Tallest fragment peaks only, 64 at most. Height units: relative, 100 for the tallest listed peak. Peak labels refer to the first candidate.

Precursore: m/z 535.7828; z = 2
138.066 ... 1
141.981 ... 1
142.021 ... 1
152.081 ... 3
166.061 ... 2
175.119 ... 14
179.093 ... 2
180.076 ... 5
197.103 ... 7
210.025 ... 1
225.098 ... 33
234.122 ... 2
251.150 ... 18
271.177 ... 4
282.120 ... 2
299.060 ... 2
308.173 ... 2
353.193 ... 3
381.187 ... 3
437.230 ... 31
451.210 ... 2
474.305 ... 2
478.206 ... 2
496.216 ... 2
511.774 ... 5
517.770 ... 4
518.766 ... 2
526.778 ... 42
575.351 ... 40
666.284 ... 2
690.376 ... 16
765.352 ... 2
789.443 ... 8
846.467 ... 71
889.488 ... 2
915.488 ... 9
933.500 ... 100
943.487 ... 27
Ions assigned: 175.119 -> y1 | 474.305 -> y4 | 575.351 -> y5 | 690.376 -> y6 | 789.443 -> y7 | 846.467 -> y8 | 933.500 -> y9 | 225.098 -> b2 | 282.120 -> b3 | 381.187 -> b4 | 496.216 -> b5 | 271.177 -> y2-NH3 | 915.488 -> y9-H2O | 478.206 -> b5-H2O | 666.284 -> b7-H2O | 765.352 -> b8-H2O | 197.103 -> a2 | 353.193 -> a4 | 526.778 -> p-H2O++
Matches:
1) HSGVDTSVLR (99%)
Theoretical neutral mass: 1069.5516 Da; Explained intensity: 76%; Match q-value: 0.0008; Cleavage: one end was not made by the enzyme; Residues whose order the peaks leave open: S7-L9

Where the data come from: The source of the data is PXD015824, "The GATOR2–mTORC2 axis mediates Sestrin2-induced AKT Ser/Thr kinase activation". The sample was taken from Homo sapiens. Recorded for this sample: strain: HepG2; material: cell lysate; extract: anti-Flag pull-down; time: 24 h after adenovirus. Digestion enzyme: trypsin. Precursors were fragmented using HCD; instrument: Orbitrap Fusion.